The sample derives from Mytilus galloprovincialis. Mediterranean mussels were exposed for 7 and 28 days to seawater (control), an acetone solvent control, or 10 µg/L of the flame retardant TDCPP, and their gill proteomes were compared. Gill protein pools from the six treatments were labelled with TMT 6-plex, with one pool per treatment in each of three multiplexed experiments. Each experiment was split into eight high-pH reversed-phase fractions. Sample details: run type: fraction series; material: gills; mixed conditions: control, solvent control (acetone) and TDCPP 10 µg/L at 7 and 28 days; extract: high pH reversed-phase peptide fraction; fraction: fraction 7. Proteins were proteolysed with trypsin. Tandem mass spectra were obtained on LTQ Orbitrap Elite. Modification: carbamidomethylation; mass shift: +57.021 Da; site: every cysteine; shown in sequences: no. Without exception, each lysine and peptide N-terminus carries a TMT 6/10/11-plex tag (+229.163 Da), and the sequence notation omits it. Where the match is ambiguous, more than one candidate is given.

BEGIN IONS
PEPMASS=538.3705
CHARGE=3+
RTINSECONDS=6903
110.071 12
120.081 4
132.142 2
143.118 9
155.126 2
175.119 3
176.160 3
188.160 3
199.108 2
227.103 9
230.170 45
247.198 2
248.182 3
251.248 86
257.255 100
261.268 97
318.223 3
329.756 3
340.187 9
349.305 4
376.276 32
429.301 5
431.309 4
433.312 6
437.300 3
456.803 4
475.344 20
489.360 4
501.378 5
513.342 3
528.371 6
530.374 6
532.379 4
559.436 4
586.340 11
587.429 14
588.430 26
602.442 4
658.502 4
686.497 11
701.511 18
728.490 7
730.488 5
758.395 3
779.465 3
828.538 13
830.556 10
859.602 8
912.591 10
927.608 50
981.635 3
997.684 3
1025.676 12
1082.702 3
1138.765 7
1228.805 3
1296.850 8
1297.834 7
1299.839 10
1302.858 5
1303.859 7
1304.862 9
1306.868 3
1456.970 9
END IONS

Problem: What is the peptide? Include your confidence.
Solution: KVPELLVK, probability 0.99

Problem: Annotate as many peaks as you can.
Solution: 376.276 [y1]; 475.344 [y2]; 588.430 [y3]; 701.511 [y4]; 830.556 [y5]; 927.608 [y6]; 587.429 [b1]; 686.497 [b2]; 912.591 [b4]; 456.803 [b4(2+)]; 1025.676 [b5]; 513.342 [b5(2+)]; 1138.765 [b6]; 559.436 [a1]; 658.502 [a2]; 997.684 [a5]; 340.187 [PEL internal]; 230.170 [whole tag]

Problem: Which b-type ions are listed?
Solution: b1, b2, b4, b5 and b6.